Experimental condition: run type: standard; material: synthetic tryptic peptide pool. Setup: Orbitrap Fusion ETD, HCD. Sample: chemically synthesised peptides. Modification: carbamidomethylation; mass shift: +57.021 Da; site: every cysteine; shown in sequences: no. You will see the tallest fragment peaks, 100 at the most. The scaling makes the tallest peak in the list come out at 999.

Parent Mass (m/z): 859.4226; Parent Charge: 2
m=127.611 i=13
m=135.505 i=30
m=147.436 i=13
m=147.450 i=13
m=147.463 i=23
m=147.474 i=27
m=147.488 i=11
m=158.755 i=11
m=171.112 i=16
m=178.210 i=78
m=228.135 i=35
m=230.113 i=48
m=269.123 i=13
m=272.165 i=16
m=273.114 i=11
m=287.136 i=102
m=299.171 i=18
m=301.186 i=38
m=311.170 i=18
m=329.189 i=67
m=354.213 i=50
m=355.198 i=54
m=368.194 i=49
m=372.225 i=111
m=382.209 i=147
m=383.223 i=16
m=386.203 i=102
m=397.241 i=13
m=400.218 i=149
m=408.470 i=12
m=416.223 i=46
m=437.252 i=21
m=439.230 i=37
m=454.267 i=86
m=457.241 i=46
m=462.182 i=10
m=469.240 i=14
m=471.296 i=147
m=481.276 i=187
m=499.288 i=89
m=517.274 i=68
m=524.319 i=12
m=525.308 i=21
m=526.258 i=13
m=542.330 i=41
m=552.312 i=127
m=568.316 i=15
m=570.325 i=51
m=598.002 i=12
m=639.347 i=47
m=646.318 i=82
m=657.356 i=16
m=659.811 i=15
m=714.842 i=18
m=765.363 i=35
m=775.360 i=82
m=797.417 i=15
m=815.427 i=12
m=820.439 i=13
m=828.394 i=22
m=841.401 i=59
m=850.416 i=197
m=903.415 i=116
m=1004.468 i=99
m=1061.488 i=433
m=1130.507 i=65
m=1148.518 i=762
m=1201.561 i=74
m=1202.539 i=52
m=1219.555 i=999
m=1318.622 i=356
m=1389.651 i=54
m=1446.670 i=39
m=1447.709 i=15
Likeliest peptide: LGTGAVASGTQEETSGPR (high)
PTMs: none; Elemental formula: C69H116N22O29; Monoisotopic mass: 1716.8279 Da; Share of listed intensity explained: 83%; Backbone bonds with an ion: 14 of 17; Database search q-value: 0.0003; Specificity: one end was not made by the enzyme
Ions assigned: 171.112 = b2, 228.135 = internal GAV, 230.113 = internal TQ, 269.123 = internal GTQ-H2O, 272.165 = b3, 287.136 = internal GTQ, 299.171 = internal GAVA, 311.170 = b4-H2O, 372.225 = a5, 382.209 = b5-H2O, 400.218 = b5, 416.223 = y4, 471.296 = a6, 481.276 = b6-H2O, 499.288 = b6, 517.274 = y5, 542.330 = a7, 552.312 = b7-H2O, 570.325 = b7, 639.347 = b8-H2O, 646.318 = y6, 657.356 = b8, 659.811 = y13++, 714.842 = y15-H2O++, 765.363 = y16-H2O++, 775.360 = y7, 797.417 = b10-H2O, 815.427 = b10, 850.416 = precursor-H2O++, 903.415 = y8, 1004.468 = y9, 1061.488 = y10, 1130.507 = y11-H2O, 1148.518 = y11, 1201.561 = b13, 1202.539 = y12-NH3, 1219.555 = y12, 1318.622 = y13, 1389.651 = b15, 1446.670 = b16